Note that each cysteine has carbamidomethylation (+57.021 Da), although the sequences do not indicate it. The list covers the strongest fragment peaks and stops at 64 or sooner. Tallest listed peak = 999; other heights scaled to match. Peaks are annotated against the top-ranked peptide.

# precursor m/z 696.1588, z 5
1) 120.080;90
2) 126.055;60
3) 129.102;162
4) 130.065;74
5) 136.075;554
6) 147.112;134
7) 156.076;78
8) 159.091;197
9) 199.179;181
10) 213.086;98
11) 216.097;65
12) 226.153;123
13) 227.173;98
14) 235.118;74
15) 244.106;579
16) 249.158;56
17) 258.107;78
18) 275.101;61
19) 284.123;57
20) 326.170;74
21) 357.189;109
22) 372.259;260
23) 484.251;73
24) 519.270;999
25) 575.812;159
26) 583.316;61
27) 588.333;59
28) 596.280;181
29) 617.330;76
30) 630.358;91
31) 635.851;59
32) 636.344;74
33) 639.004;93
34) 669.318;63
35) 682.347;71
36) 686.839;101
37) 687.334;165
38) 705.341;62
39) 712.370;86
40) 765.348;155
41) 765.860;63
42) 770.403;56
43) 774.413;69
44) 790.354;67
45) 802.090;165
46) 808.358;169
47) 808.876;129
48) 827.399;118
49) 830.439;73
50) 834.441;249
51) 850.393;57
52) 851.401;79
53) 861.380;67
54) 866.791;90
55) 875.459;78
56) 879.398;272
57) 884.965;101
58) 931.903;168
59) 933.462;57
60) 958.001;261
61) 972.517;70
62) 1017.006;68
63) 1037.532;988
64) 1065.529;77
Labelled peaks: 120.080 Imm-F; 129.102 y1-18; 147.112 y1; 159.091 Imm-W; 235.118 b2; 284.123 internal PDA; 372.259 y3; 588.333 y5; 596.280 b5; 774.413 y6; 790.354 b7-18; 802.090 y21^3+; 808.358 b7; 834.441 y22^3+; 851.401 a8; 861.380 b8-18; 866.791 y23^3+; 875.459 y7; 879.398 b8; 884.965 y15^2+
Ranking:
* HPFDVPDAPPPPNIVDVRHDSVSLTWTDPKK, probability 90%
Chemical formula: C158H238N42O47 | Theoretical neutral mass: 3475.7525 Da | Intensity explained: 28% | Cleavages seen: 12 of 30 | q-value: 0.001 | Species: Mus musculus

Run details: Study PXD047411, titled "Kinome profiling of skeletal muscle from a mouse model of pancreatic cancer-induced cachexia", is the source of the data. Sample species: Mus musculus. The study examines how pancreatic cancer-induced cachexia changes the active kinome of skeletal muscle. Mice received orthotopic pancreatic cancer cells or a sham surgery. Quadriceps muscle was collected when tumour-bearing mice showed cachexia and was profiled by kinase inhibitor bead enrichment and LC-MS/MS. Sample details: strain: C57BL/6J; material: quadriceps muscle; extract: multiplexed kinase inhibitor bead enrichment. The enzyme used for digestion was trypsin. Which instrument and fragmentation? Q Exactive HF and HCD.